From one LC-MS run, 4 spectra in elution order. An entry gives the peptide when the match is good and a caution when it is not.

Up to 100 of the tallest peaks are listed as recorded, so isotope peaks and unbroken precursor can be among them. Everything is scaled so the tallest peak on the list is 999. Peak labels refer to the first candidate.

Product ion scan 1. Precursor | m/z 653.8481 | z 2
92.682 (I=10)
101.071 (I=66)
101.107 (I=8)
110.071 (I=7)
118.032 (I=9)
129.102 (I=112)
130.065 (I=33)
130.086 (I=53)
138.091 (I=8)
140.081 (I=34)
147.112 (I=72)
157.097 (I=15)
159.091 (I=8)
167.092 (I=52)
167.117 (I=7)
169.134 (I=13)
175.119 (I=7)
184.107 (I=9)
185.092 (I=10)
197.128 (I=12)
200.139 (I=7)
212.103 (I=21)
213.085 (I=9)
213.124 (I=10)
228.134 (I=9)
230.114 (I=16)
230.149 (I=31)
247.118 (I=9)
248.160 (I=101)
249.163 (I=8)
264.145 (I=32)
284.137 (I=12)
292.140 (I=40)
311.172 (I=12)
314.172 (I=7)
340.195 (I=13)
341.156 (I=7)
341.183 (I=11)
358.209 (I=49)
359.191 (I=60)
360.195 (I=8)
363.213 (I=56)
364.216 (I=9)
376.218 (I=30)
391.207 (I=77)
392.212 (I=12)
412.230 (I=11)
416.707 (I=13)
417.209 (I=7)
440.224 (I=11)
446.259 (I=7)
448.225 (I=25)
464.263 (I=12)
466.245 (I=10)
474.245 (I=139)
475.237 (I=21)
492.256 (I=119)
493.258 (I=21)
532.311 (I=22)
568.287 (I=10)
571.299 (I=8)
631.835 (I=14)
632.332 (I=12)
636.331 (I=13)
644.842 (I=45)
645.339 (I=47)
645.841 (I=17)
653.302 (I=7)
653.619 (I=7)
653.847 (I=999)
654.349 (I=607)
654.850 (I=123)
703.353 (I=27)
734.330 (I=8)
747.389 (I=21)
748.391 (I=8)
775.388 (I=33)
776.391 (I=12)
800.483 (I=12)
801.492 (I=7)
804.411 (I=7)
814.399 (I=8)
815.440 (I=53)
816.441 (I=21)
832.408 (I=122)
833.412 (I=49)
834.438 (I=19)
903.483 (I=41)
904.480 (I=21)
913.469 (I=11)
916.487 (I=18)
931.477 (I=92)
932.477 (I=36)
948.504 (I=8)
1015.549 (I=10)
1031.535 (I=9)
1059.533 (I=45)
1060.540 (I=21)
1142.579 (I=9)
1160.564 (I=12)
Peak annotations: [(101.071, "imm(Q)"), (101.107, "imm(K)"), (110.071, "imm(H)"), (129.102, "y1-H2O"), (130.086, "y1-NH3"), (147.112, "y1"), (157.097, "GV internal"), (159.091, "imm(W)"), (167.092, "a1"), (169.134, "PV-CO internal"), (197.128, "PV internal"), (200.139, "VQ-CO internal"), (212.103, "QT-H2O internal"), (228.134, "VQ internal"), (230.114, "QT internal"), (230.149, "y2-H2O"), (248.160, "y2"), (249.163, "y2 M+1"), (264.145, "a2"), (284.137, "PW internal"), (292.140, "b2"), (358.209, "y3-H2O"), (359.191, "y3-NH3"), (360.195, "y3-NH3 M+1"), (363.213, "a3"), (364.216, "a3 M+1"), (376.218, "y3"), (391.207, "b3"), (392.212, "b3 M+1"), (416.707, "b7^2"), (417.209, "b7^2 M+1"), (464.263, "a4"), (466.245, "b8^2"), (474.245, "b4-H2O"), (492.256, "b4"), (493.258, "b4 M+1"), (532.311, "y5"), (568.287, "PWGVQ internal"), (571.299, "b5-H2O"), (644.842, "prec-H2O^2"), (645.339, "prec-NH3^2"), (645.841, "prec-NH3^2 M+1"), (653.847, "prec^2"), (654.349, "prec^2 M+1"), (654.850, "prec^2 M+2"), (747.389, "a6"), (748.391, "a6 M+1"), (775.388, "b6"), (776.391, "b6 M+1"), (804.411, "a7"), (814.399, "b7-H2O"), (815.440, "y7"), (816.441, "y7 M+1"), (832.408, "b7"), (833.412, "b7 M+1"), (903.483, "a8"), (904.480, "a8 M+1"), (913.469, "b8-H2O"), (916.487, "y8"), (931.477, "b8"), (932.477, "b8 M+1"), (1015.549, "y9"), (1031.535, "a9"), (1059.533, "b9"), (1060.540, "b9 M+1"), (1142.579, "b10-H2O")]
Suggested sequence: H[Carbamidomethyl]PVTPWGVQTK 0.40; or [Carbamidomethyl]-HPVTPWGVQTK 0.20
Too few site-determining ions to place the modification firmly.

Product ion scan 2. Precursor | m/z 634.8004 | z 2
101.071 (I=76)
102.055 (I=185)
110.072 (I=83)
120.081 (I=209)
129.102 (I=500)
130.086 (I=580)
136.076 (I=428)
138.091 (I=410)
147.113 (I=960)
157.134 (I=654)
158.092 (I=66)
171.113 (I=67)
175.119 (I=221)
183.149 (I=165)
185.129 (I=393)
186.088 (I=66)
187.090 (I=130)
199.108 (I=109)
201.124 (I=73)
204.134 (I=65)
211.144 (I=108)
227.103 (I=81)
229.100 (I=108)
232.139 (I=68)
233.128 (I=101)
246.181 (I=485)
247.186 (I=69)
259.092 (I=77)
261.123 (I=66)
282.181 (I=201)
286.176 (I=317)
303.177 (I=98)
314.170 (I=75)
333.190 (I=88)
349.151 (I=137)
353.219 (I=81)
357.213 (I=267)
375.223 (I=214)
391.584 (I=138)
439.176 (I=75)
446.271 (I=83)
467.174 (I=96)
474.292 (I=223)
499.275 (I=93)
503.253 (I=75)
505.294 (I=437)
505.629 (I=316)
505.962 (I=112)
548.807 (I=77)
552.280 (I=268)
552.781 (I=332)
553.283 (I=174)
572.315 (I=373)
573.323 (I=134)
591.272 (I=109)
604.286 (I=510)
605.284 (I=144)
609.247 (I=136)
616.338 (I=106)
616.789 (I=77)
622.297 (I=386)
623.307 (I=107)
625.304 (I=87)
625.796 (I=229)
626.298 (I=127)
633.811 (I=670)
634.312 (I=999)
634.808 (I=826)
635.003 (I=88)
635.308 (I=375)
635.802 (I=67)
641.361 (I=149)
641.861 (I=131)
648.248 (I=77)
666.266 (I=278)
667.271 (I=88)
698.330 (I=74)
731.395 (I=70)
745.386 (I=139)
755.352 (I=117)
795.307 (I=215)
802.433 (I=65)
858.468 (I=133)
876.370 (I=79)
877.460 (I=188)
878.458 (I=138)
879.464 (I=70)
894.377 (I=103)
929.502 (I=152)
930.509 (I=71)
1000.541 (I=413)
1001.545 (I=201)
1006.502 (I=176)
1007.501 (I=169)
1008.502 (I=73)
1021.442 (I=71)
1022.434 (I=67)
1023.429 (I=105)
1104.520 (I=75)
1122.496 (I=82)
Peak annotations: [(102.055, "imm(E)"), (129.102, "y1-H2O"), (130.086, "y1-NH3"), (147.113, "y1"), (157.134, "a2"), (185.129, "b2"), (246.181, "y2"), (247.186, "y2 M+1"), (286.176, "a3"), (314.170, "b3"), (357.213, "y3-H2O"), (375.223, "y3"), (474.292, "y4"), (625.796, "prec-H2O^2"), (626.298, "prec-H2O^2 M+1"), (698.330, "y6"), (755.352, "y7"), (795.307, "b8"), (876.370, "b9-H2O"), (894.377, "b9"), (1023.429, "b10"), (1122.496, "b11")]
Suggested sequence: ALEEAGAEVEVK with an aluminium ion in place of three protons (+23.958 Da) (unlocalised) 0.90

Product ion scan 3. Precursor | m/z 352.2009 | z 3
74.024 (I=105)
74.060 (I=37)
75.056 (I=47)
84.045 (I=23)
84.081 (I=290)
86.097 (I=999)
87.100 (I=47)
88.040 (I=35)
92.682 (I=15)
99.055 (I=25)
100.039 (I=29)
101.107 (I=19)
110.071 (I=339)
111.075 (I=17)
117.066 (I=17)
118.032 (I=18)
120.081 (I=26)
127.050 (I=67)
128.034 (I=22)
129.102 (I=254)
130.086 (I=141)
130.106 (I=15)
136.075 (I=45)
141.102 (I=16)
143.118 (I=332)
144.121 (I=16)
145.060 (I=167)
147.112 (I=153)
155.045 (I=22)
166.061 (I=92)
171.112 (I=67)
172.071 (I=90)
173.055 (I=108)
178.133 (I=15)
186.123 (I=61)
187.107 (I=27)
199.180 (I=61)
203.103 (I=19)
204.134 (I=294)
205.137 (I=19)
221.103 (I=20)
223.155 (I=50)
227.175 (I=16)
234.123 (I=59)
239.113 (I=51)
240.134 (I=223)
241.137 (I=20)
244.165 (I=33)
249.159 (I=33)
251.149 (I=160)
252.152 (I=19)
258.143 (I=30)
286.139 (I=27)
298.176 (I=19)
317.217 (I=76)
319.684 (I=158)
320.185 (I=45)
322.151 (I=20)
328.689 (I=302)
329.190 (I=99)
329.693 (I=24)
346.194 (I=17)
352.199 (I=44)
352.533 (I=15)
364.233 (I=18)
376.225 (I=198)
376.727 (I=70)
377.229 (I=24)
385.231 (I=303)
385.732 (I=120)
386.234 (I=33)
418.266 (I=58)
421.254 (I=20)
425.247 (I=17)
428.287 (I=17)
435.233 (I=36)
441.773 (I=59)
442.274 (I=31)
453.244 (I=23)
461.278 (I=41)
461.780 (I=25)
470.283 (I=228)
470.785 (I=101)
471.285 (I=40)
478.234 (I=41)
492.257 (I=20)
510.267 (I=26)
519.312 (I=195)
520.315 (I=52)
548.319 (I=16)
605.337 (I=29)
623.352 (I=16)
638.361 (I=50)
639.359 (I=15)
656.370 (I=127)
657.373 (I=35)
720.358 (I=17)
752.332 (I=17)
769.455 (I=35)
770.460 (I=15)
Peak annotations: [(74.060, "y1^2"), (84.081, "imm(K-NH3)"), (86.097, "imm(L/I)"), (87.100, "imm(L/I) M+1"), (88.040, "a1"), (101.107, "imm(K)"), (110.071, "imm(H)"), (111.075, "imm(H) M+1"), (129.102, "y1-H2O"), (130.086, "y1-NH3"), (130.106, "y1-H2O M+1"), (143.118, "GI-CO internal"), (144.121, "GI-CO internal M+1"), (145.060, "a2"), (147.112, "y1"), (155.045, "b2-H2O"), (171.112, "GI internal"), (173.055, "b2"), (186.123, "y2-H2O"), (187.107, "y2-NH3"), (199.180, "II-CO internal"), (203.103, "TT internal"), (204.134, "y2"), (205.137, "y2 M+1"), (221.103, "HT-H2O internal"), (223.155, "IH-CO internal"), (227.175, "II internal"), (239.113, "HT internal"), (251.149, "IH internal"), (252.152, "IH internal M+1"), (258.143, "a3"), (286.139, "b3"), (317.217, "y3"), (319.684, "y6-H2O^2"), (320.185, "y6-H2O^2 M+1"), (328.689, "y6^2"), (329.190, "y6^2 M+1"), (329.693, "y6^2 M+2"), (346.194, "prec-H2O^3"), (352.199, "prec^3"), (352.533, "prec^3 M+1"), (364.233, "IIH internal"), (376.225, "y7-H2O^2"), (376.727, "y7-H2O^2 M+1"), (377.229, "y7-H2O^2 M+2"), (385.231, "y7^2"), (385.732, "y7^2 M+1"), (386.234, "y7^2 M+2"), (418.266, "y4"), (421.254, "GIIH internal"), (441.773, "y8^2"), (442.274, "y8^2 M+1"), (453.244, "IHTT internal"), (461.278, "y9-H2O^2"), (461.780, "y9-H2O^2 M+1"), (470.283, "y9^2"), (470.785, "y9^2 M+1"), (471.285, "y9^2 M+2"), (519.312, "y5"), (520.315, "y5 M+1"), (638.361, "y6-H2O"), (639.359, "y6-H2O M+1"), (656.370, "y6"), (657.373, "y6 M+1"), (769.455, "y7"), (770.460, "y7 M+1")]
Suggested sequence: N[Deamidated]GIIHTTIGK 0.99
Theoretical neutral mass: 1053.5819 Da
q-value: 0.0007

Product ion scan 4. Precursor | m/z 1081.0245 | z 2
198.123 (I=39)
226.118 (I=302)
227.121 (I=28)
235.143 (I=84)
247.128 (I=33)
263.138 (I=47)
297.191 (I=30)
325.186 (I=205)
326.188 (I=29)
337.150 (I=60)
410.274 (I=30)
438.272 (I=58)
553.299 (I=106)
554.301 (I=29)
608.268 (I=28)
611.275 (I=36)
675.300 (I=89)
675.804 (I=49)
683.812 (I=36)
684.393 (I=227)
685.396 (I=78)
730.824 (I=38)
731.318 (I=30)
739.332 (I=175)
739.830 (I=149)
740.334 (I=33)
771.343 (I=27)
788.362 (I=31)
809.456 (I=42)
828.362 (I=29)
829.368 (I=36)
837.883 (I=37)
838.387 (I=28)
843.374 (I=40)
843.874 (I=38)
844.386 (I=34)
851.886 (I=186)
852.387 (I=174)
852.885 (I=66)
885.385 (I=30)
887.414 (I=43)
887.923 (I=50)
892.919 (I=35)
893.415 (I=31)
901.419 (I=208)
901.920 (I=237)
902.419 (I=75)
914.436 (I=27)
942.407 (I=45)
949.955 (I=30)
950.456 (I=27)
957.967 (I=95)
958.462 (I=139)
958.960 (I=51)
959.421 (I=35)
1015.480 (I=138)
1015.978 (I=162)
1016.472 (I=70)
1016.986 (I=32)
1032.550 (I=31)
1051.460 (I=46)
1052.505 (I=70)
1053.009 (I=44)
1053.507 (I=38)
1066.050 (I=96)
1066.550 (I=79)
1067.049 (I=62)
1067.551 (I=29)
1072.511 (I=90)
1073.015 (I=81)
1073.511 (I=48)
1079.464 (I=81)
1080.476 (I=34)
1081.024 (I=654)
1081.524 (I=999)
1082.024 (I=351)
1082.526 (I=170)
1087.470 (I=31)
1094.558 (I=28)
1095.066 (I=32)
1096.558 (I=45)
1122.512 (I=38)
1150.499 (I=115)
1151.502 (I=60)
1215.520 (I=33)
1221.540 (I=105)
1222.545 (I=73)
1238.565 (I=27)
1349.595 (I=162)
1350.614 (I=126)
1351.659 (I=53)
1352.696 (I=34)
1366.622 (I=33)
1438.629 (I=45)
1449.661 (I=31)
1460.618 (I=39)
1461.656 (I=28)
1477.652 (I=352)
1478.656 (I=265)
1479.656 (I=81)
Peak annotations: [(198.123, "QP-CO internal"), (226.118, "QP internal"), (227.121, "QP internal M+1"), (235.143, "a2"), (247.128, "y2"), (263.138, "b2"), (325.186, "PQV internal"), (326.188, "PQV internal M+1"), (438.272, "PQVL internal"), (553.299, "PQVLD internal"), (554.301, "PQVLD internal M+1"), (611.275, "b11^2"), (675.300, "b12^2"), (675.804, "b12^2 M+1"), (684.393, "y6"), (685.396, "y6 M+1"), (730.824, "b13-NH3^2"), (739.332, "b13^2"), (739.830, "b13^2 M+1"), (740.334, "b13^2 M+2"), (828.362, "b7"), (843.374, "b15-NH3^2"), (843.874, "b15-NH3^2 M+1"), (851.886, "b15^2"), (852.387, "b15^2 M+1"), (852.885, "b15^2 M+2"), (892.919, "b16-NH3^2"), (893.415, "b16-NH3^2 M+1"), (901.419, "b16^2"), (901.920, "b16^2 M+1"), (902.419, "b16^2 M+2"), (914.436, "y16^2"), (942.407, "b8"), (949.955, "y17^2"), (950.456, "y17^2 M+1"), (957.967, "b17^2"), (958.462, "b17^2 M+1"), (958.960, "b17^2 M+2"), (1015.480, "b18^2"), (1015.978, "b18^2 M+1"), (1016.472, "b18^2 M+2"), (1072.511, "prec-NH3^2"), (1073.015, "prec-NH3^2 M+1"), (1073.511, "prec-NH3^2 M+2"), (1081.024, "prec^2"), (1081.524, "prec^2 M+1"), (1082.024, "prec^2 M+2"), (1082.526, "prec^2 M+3"), (1122.512, "a10"), (1150.499, "b10"), (1151.502, "b10 M+1"), (1221.540, "b11"), (1222.545, "b11 M+1"), (1349.595, "b12"), (1449.661, "a13"), (1460.618, "b13-NH3"), (1477.652, "b13"), (1478.656, "b13 M+1"), (1479.656, "b13 M+2")]
Suggested sequence: VYAGNEH[Carbamidomethyl]NHAAQQPQVLDI 0.40; or VYAGNEHNH[Carbamidomethyl]AAQQPQVLDI 0.15; or VYAGNE[Carbamidomethyl]HNHAAQQPQVLDI 0.15
Too few site-determining ions to place the modification firmly.

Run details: The sample: method: data-dependent acquisition. Digest: trypsin. The experiment used HCD for fragmentation.